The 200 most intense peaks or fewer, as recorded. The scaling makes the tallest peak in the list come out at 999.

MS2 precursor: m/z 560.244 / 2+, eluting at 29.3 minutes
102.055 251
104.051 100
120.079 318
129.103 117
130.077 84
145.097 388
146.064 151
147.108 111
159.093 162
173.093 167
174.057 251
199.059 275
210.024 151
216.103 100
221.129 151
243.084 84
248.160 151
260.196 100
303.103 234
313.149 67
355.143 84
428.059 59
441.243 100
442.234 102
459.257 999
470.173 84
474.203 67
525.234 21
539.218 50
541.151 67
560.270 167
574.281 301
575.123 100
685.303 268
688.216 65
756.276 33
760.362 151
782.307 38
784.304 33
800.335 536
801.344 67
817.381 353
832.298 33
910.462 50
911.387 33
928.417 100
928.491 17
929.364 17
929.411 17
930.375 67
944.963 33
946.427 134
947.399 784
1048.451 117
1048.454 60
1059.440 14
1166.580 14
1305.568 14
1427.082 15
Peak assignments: 248.160 [y_2], 459.257 [y_4], 574.281 [y_5], 760.362 [y_6], 817.381 [y_7], 946.427 [y_8], 174.057 [b_1], 303.103 [b_2], 129.103 [y_1-H2O], 441.243 [y_4-H2O], 442.234 [y_4-NH3], 221.129 [y_4-H2O 2+], 928.417 [y_8-H2O], 146.064 [a_1], 313.149 [internal-PNT], 102.055 [imm. E], 104.051 [imm. M], 159.093 [imm. W]
First choice: (+42.01)-MEGWDPNTK
Confidence: 99%
Also possible: none in contention
Modified residues: acetylation on the N-terminus
Chemical formula: C48H70N12O17S
Calculated mass: 1118.4703 Da
Cleavages seen: 6 of 8
Species: Cicer arietinum
Neutral mass: 1118.473 Da
Order not fixed by the main ion series: P6-N7, T8-K9

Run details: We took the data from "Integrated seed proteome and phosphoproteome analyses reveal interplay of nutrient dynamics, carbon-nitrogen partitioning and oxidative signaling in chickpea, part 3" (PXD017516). The sample analysed here came from Cicer arietinum. Digest: trypsin. The spectra were recorded on TripleTOF 6600.